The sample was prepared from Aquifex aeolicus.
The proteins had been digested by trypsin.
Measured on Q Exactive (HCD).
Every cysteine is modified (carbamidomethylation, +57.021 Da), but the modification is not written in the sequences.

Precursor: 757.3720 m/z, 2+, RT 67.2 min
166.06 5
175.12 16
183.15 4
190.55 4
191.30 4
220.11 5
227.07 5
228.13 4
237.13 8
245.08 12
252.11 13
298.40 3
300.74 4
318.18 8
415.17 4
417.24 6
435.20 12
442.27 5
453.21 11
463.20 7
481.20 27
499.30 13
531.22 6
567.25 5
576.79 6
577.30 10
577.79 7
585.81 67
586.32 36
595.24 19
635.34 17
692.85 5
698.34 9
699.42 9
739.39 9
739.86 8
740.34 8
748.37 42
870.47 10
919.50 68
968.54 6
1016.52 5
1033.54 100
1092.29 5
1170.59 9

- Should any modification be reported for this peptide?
  No, none to report.

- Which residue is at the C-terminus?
  Arginine, i.e. R.

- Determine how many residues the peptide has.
  The peptide has 14 residues.

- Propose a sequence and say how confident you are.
  * EDVHNYGLSGPVAR (firm, 99%)

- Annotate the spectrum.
  y1 175.12
b2-H2O 227.07
int VH 237.13
b2 245.08
int HN 252.11
int HNY 415.17
y4 442.27
a4 453.21
b4-H2O 463.20
b4 481.20
y5 499.30
a5 567.25
y11-H2O^2 576.79
y11^2 585.81
y6 586.32
b5 595.24
y12^2 635.34
y13^2 692.85
y7 699.42
precursor-H2O^2 748.37
y9 919.50
y10-NH3 1016.52
y10 1033.54
y11 1170.59
Likely interfering peptide: TYEHINPELVGNK, charge 2, m/z 757.39; its peaks: y3 318.18, y4 417.24, b4 531.22, y8 870.47